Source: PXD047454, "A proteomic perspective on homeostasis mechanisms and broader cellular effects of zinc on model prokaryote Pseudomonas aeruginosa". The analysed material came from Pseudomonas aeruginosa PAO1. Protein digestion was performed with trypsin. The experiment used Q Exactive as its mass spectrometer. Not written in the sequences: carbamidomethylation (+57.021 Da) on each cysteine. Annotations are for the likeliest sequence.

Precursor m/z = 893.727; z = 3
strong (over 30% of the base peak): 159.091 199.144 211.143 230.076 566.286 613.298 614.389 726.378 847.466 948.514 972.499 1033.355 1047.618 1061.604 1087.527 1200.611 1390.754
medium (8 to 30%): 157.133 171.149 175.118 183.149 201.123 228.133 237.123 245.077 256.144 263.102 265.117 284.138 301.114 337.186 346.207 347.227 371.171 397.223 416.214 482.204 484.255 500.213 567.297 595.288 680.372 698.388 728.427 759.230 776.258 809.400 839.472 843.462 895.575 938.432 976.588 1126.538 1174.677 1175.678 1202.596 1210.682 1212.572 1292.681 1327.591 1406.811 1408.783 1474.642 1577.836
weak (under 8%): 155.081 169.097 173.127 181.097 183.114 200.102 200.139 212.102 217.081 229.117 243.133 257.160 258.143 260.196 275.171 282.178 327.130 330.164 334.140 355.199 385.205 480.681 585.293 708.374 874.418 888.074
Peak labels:
m/z 260.196: y2
m/z 347.227: y3
m/z 614.389: y6
m/z 728.427: y7
m/z 843.462: y8
m/z 972.499: y9
m/z 1087.527: y10
m/z 1200.611: y11
m/z 230.076: b2
m/z 301.114: b3
m/z 776.258: b7
m/z 1033.355: b9
m/z 759.230: b7-NH3
m/z 258.143: int GLS
m/z 327.130: int DNP
m/z 334.140: int FDA
m/z 355.199: int PGLS
Candidates:
#1 DNADCAEQEFDALLDEDNPGLSIK | 0.99
Formula: C111H171N29O46S; Cleavages seen: 12 of 23; Order taken from the database: D1-N2, D4-E7, Q8-E9, F10-L13, P19-L21, I23-K24